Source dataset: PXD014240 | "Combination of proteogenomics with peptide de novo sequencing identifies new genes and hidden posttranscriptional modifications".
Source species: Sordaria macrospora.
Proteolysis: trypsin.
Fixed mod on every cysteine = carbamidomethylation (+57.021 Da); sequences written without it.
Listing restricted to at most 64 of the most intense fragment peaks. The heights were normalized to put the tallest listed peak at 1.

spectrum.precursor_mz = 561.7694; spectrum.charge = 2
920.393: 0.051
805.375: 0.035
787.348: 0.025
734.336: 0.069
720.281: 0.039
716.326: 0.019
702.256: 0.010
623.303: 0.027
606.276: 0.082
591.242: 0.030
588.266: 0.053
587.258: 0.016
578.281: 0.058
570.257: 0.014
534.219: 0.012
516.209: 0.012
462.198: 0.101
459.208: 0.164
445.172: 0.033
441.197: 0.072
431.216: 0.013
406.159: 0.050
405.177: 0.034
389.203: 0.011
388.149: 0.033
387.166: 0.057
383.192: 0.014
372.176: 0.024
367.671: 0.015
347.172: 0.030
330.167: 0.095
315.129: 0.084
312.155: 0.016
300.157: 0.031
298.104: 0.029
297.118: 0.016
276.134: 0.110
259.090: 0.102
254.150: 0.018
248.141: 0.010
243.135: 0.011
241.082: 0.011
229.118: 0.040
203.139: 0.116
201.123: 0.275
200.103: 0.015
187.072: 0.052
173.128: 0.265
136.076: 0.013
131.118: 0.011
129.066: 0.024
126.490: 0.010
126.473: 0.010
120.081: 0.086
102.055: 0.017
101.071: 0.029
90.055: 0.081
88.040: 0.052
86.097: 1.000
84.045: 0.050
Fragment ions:
84.05 → immonium E-H2O
86.10 → immonium L/I
88.04 → immonium D
90.06 → y1+
101.07 → immonium Q
102.06 → immonium E
120.08 → immonium F
173.13 → a2+
187.07 → internal AD
200.10 → internal QA
201.12 → b2+
203.14 → y2+
229.12 → internal DI
241.08 → internal EE-H2O
243.14 → internal LE
248.14 → internal FQ-CO
259.09 → internal EE
276.13 → internal FQ
300.16 → y3-H2O+
312.16 → b3-H2O+
315.13 → internal QAD
330.17 → b3+
347.17 → internal FQA
372.18 → internal LEE
387.17 → internal EFQ-H2O
388.15 → internal EEF-H2O
389.20 → y4+
405.18 → internal EFQ
406.16 → internal EEF
431.22 → a4+
441.20 → b4-H2O+
459.21 → b4+
462.20 → internal FQAD
534.22 → internal EEFQ
578.28 → a5+
588.27 → b5-H2O+
606.28 → b5+
716.33 → b6-H2O+
734.34 → b6+
805.38 → b7+
920.39 → b8+
Assignment: SLEEFQADIA (secure, 99%)
PTMs: none
Bonds covered: 8 of 9
Measured neutral mass: 1121.524 Da
Order not fixed by the main ion series: S1-L2